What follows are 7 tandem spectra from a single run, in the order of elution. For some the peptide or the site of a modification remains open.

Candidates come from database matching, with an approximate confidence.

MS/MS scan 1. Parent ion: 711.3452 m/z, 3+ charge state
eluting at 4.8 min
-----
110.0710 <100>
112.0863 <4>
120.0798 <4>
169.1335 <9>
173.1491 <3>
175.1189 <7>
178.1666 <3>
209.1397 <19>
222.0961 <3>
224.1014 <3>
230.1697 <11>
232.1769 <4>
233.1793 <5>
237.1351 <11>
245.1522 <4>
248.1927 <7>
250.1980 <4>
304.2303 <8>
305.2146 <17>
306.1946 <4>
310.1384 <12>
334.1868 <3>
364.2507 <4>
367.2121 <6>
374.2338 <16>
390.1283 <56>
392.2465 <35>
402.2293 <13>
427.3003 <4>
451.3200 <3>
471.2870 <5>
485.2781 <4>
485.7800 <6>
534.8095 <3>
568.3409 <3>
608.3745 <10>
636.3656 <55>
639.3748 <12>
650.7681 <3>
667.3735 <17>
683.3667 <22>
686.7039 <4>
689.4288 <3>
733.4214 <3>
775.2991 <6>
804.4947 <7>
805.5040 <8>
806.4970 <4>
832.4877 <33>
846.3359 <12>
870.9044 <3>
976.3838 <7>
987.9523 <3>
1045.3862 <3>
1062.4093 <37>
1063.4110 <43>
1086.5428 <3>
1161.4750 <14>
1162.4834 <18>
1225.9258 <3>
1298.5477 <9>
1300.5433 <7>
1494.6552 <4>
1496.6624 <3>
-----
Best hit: (tmtpro)-SPFPVHVSEACNPNACR
Est. probability: 40%
Identified fragments: y1+ 175.1189, y12+ 1300.5433, y12++ 650.7681, y14+ 1496.6624, y16++ 870.9044, b1+ 392.2465, b3+ 636.3656, b4+ 733.4214, b5+ 832.4877, b6++ 485.2781, b7++ 534.8095, b2-H2O+ 471.2870, a1+ 364.2507, a3+ 608.3745, a5+ 804.4947, int. PVH 334.1868, H immonium 110.0710, R-NH3 immonium 112.0863, F immonium 120.0798, whole tag 305.2146

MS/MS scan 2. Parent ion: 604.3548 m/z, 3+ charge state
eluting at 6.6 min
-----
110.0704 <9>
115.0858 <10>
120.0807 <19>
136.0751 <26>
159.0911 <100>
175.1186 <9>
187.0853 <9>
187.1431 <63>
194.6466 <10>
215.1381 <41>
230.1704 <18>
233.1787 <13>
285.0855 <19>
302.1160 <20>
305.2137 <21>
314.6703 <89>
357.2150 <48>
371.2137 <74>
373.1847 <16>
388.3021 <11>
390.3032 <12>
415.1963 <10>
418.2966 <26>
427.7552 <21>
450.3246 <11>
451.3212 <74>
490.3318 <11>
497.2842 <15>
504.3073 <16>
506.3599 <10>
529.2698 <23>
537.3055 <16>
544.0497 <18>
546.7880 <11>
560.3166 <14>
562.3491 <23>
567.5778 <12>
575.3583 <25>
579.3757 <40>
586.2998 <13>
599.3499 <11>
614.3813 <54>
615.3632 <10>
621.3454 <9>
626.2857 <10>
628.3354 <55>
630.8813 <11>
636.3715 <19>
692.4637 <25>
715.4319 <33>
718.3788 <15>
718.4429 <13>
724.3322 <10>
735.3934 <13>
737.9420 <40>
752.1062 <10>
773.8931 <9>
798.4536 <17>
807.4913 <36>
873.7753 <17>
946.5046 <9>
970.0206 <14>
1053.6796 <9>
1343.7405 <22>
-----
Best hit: (tmtpro)-HADILLETYK(tmtpro)
Est. probability: 98%
Molecular formula: C71[13C]14H137N15[15N]4O23; Monoisotopic mass: 1810.0486 Da; Matched intensity: 31%; Source protein: Receptor-type tyrosine-protein phosphatase C (PTPRC, P08575); Order not fixed by the main ion series: H1-D3, L6-E7
Identified fragments: y1+ 451.3212, y2+ 614.3813, y3+ 715.4319, b3+ 628.3354, b3++ 314.6703, b4++ 371.2137, b5++ 427.7552, b8++ 599.3499, H immonium 110.0704, Y immonium 136.0751, whole tag 305.2137

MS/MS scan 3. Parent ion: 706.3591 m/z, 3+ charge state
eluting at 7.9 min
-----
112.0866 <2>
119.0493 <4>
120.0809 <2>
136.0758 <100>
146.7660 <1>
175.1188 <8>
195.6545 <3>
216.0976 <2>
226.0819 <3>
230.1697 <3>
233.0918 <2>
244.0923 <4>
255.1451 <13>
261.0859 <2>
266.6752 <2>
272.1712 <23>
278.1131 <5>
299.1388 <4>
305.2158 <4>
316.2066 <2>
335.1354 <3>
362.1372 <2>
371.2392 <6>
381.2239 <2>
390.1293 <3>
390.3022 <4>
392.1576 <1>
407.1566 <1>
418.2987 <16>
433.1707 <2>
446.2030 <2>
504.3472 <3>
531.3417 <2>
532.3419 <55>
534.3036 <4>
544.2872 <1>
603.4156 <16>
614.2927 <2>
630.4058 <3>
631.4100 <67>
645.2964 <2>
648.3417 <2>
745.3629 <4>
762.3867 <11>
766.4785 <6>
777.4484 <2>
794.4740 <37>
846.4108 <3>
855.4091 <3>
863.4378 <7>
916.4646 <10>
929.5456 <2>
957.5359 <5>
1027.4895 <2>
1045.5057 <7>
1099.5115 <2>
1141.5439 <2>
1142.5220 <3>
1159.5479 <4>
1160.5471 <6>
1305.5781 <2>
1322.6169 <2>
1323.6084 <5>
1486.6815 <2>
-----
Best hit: (tmtpro)-INVYYN(-nh3)EATGGNYVPR
Est. probability: 75%
Identified fragments: y1+ 175.1188, y2+ 272.1712, y3+ 371.2392, y4+ 534.3036, y5+ 648.3417, y7+ 762.3867, y8+ 863.4378, y12+ 1323.6084, b1+ 418.2987, b2+ 532.3419, b3+ 631.4100, b4+ 794.4740, b5+ 957.5359, y2-NH3+ 255.1451, y7-NH3+ 745.3629, y8-NH3+ 846.4108, y9-H2O+ 916.4646, y10-H2O+ 1045.5057, y11-H2O+ 1142.5220, y12-H2O+ 1305.5781, b4-NH3+ 777.4484, a1+ 390.3022, a2+ 504.3472, a3+ 603.4156, a4+ 766.4785, a5+ 929.5456, int. TGG 216.0976, int. YN(-nh3)-CO 233.0918, int. YN(-nh3) 261.0859, int. NY 278.1131, int. GNY 335.1354, int. YN(-nh3)E 390.1293, int. GGNY 392.1576, R-NH3 immonium 112.0866, Y immonium 136.0758, whole tag 305.2158

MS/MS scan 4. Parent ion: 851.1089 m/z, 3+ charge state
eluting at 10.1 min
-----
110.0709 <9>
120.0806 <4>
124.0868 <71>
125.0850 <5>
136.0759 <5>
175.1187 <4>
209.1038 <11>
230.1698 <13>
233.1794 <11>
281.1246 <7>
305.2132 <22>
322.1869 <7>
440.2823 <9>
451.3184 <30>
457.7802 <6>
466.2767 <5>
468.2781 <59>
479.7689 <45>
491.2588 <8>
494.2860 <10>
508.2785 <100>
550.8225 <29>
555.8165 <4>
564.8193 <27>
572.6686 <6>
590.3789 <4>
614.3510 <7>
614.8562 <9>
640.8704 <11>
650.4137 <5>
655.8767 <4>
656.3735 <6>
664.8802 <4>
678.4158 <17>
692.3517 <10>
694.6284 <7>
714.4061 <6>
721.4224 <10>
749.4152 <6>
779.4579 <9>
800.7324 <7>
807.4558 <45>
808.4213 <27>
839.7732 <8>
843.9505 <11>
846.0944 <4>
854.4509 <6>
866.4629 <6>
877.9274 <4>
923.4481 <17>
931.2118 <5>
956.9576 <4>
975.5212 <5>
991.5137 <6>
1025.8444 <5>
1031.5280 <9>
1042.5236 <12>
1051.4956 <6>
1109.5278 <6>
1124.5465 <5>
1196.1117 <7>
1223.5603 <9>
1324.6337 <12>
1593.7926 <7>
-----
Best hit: (tmtpro)-YPIEHGIITNWDD(-h2o)MEK(tmtpro)
Est. probability: 50%
Alternatives: (tmtpro)-YPIEHGIITNWDDME(-h2o)K(tmtpro) - 35%
Localization is not certain.
Identified fragments under the best match: y1+ 451.3184, y4+ 808.4213, y5+ 923.4481, y6+ 1109.5278, y7+ 1223.5603, y8+ 1324.6337, y15++ 1042.5236, b1+ 468.2781, b3+ 678.4158, b4+ 807.4558, b8++ 614.3510, b9++ 664.8802, b9-H2O++ 655.8767, a1+ 440.2823, a3+ 650.4137, a4+ 779.4579, H immonium 110.0709, Y immonium 136.0759, whole tag 305.2132, b8++ 13C 614.8562, b9-H2O++ 13C 656.3735

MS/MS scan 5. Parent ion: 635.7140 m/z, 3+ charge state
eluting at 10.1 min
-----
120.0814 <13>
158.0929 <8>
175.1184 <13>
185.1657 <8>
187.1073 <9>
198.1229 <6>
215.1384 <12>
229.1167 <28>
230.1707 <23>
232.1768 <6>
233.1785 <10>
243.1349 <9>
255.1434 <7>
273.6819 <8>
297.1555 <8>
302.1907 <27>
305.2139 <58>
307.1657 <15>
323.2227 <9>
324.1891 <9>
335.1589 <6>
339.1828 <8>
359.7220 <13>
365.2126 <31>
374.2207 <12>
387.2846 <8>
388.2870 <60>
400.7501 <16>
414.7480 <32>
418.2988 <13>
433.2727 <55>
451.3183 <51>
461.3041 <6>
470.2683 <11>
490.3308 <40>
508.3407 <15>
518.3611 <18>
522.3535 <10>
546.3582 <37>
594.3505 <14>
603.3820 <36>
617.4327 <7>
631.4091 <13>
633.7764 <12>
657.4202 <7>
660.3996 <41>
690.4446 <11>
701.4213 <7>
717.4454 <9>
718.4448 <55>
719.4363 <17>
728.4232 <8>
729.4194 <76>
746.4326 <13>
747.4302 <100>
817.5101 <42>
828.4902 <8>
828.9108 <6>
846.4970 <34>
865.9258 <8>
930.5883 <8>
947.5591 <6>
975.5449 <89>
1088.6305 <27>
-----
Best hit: (tmtpro)-QLGGSVELVD(-h2o)IGK(tmtpro)
Est. probability: 85%
Molecular formula: C73[13C]14H147N17[15N]4O25; Monoisotopic mass: 1904.1228 Da; Matched intensity: 66%; Source protein: Cytosolic non-specific dipeptidase (CNDP2, Q96KP4); Order not fixed by the main ion series: D10-I11
Identified fragments: y1+ 451.3183, y2+ 508.3407, y4+ 718.4448, y4++ 359.7220, y5+ 817.5101, y6+ 930.5883, b1+ 433.2727, b2+ 546.3582, b3+ 603.3820, b4+ 660.3996, b5+ 747.4302, b6+ 846.4970, b7+ 975.5449, b8+ 1088.6305, y2-H2O+ 490.3308, y4-NH3+ 701.4213, y5-NH3++ 400.7501, y12-NH3++ 728.4232, b5-H2O+ 729.4194, b6-H2O+ 828.4902, a2+ 518.3611, a5+ 719.4363, int. SV 187.1073, int. EL-CO 215.1384, int. VE 229.1167, int. EL 243.1349, whole tag 305.2139

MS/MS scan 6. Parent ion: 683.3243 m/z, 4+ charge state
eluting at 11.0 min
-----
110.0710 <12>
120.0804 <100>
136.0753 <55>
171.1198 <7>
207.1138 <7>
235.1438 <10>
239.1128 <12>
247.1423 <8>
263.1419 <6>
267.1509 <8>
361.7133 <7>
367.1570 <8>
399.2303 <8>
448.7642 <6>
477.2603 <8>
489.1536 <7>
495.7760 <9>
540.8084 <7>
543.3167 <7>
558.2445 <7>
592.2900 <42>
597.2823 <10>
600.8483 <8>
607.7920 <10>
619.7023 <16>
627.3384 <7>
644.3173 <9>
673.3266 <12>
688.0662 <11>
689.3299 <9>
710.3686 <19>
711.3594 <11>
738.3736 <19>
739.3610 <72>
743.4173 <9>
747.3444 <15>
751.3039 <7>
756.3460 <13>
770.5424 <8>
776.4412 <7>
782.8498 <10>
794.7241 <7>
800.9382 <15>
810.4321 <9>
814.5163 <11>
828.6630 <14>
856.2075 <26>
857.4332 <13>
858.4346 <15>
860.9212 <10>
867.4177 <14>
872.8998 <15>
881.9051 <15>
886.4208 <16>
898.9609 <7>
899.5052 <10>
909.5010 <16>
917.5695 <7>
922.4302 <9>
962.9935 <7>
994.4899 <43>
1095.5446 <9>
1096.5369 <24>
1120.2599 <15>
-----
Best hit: (tmtpro)-GDDFFVYADYHTHFLYC(cam)VR isolated at M+1
Est. probability: 99%
Molecular formula: C122[13C]7H174N28[15N]2O34S; Monoisotopic mass: 2728.2705 Da; Matched intensity: 54%; Source protein: NPC intracellular cholesterol transporter 1 (NPC1, O15118); Order not fixed by the main ion series: G1-D2, Y7-H11, Y16-R19
Identified fragments: y4+ 597.2823, y5+ 710.3686, y6+ 857.4332, y7+ 994.4899, y8+ 1095.5446, y13++ 872.8998, y14++ 922.4302, b2+ 477.2603, b3+ 592.2900, b4+ 739.3610, b5+ 886.4208, y9-H2O++ 607.7920, y10-H2O++ 689.3299, y11-NH3++ 747.3444, y12-NH3++ 782.8498, a4+ 711.3594, a5+ 858.4346, int. HT 239.1128, int. FV 247.1423, H immonium 110.0710, F immonium 120.0804, Y immonium 136.0753

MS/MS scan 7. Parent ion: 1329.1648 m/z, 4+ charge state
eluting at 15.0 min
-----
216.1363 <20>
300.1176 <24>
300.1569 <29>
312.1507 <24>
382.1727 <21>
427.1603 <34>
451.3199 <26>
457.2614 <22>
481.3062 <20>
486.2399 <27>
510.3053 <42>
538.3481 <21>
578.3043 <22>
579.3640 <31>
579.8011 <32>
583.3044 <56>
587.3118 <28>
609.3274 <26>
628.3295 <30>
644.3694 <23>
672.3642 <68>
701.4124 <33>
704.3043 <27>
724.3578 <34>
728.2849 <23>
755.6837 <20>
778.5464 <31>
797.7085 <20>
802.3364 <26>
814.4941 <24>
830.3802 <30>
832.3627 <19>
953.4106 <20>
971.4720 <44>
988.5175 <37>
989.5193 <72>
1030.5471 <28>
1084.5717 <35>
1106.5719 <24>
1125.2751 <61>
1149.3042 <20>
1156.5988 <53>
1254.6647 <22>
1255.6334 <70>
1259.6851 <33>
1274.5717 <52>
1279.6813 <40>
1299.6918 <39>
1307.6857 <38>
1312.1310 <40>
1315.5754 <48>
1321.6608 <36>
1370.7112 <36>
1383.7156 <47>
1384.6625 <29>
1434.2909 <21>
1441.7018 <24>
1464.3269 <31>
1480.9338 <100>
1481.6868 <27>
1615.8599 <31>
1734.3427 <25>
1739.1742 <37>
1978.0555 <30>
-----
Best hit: (tmtpro)-GFYPSDIAVEWESN(deam)GQPENNYK(tmtpro)TTPPVLDSDGSFFLYSK(tmtpro) isolated at M+1
Est. probability: 60%
Alternatives: (tmtpro)-GFYPSDIAVEWESNGQPEN(deam)NYK(tmtpro)TTPPVLDSDGSFFLYSK(tmtpro) isolated at M+1 - 10%; (tmtpro)-GFYPSDIAVEWESNGQPENN(deam)YK(tmtpro)TTPPVLDSDGSFFLYSK(tmtpro) isolated at M+1 - 10%
Identified fragments under the best match: y1+ 451.3199, y2+ 538.3481, y3+ 701.4124, y4+ 814.4941, y15++ 988.5175, b3+ 672.3642, b6+ 971.4720, b7+ 1084.5717, b9+ 1254.6647, b10+ 1383.7156, a2+ 481.3062, a3+ 644.3694

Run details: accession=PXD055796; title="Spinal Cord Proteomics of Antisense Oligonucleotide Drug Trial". Source species: Homo sapiens. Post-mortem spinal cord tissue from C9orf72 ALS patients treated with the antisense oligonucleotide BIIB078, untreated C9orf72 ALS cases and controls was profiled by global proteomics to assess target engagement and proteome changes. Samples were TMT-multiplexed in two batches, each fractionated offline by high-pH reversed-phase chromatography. The sample: run type: fraction series; material: spinal cord tissue; extract: high-pH reversed-phase peptide fraction; fraction: 87. Proteins were cut into peptides with trypsin. Spectra from Orbitrap Astral, fragmentation method HCD.